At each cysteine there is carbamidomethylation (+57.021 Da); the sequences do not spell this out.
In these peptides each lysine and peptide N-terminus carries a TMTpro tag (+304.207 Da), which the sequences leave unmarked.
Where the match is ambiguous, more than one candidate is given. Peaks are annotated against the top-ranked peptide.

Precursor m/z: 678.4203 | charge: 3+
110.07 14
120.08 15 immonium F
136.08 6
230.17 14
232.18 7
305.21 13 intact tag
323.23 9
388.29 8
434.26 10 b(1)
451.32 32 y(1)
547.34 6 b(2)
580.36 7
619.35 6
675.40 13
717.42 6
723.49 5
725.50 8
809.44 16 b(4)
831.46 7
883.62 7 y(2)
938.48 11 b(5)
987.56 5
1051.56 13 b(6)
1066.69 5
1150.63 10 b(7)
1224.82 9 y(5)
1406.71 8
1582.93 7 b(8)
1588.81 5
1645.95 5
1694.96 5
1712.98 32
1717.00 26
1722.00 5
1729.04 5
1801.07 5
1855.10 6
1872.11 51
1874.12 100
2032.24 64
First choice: ELFDELVKK (confidence 99%)
Mods: only the fixed ones | Chemical formula: C76[13C]21H160N14[15N]6O25 | Bonds covered: 7 of 8 | Measured neutral mass: 2032.239 Da | Order not fixed by the main ion series: F3-D4

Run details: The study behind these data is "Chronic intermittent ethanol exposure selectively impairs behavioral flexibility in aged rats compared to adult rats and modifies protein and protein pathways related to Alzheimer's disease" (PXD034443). Derived from Rattus norvegicus. Digestion of the proteins employed trypsin. The experiment used Q Exactive HF as its mass spectrometer.